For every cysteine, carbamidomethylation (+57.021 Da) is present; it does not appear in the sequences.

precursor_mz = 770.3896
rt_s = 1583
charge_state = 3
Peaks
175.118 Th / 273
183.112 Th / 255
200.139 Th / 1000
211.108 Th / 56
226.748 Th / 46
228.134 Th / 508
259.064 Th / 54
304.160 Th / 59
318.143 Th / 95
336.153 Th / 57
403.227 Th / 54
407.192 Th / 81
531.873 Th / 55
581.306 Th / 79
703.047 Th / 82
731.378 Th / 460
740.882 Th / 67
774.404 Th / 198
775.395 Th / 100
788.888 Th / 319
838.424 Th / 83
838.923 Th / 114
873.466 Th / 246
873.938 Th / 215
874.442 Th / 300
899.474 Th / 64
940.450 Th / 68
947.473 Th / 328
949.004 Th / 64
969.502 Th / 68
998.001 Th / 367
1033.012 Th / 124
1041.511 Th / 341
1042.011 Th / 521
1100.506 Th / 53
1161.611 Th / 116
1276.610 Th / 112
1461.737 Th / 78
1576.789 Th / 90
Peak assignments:
a2	200.139
y18^2 isotope	1042.011
b2	228.134
y12^2	731.378
y17^2	998.001
y18^2	1041.511
y16^2	947.473
y13^2	788.888
y15^2 isotope	874.442
y1	175.118
y7	873.466
y15^2	873.938
y6	774.404
y18-NH3^2	1033.012
y9	1161.611
y14^2 isotope	838.923
y10	1276.610
int(STF-H2O)	318.143
y13	1576.789
y14^2	838.424
int(STFA)	407.192
y9^2	581.306
y12	1461.737
y2	304.160
int(STF)	336.153
b2-NH3	211.108
y3	403.227
Leading candidate: NLSTFAVDGKDCKVNKEVER (prob. 99%)
Modified residues: only the fixed ones; Chemical formula: C97H161N29O34S; Monoisotopic mass: 2308.1481 Da; Bond coverage: 14 of 19; Source protein: Glutamine amidotransferase-like class 1 domain-containing protein 3, mitochondrial (GATD3, P0DPI2); Organism: Homo sapiens; Observed mass: 2308.147 Da

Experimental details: Biological source: Homo sapiens. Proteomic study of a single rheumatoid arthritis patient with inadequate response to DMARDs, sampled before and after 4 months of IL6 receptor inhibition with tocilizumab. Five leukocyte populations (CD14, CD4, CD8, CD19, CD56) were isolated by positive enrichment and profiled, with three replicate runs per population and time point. Sample conditions: clinical group: rheumatoid arthritis; material: CD14+ monocytes; method: LC-MS/MS Q Exactive. Digested with trypsin. Precursor fragmentation: HCD.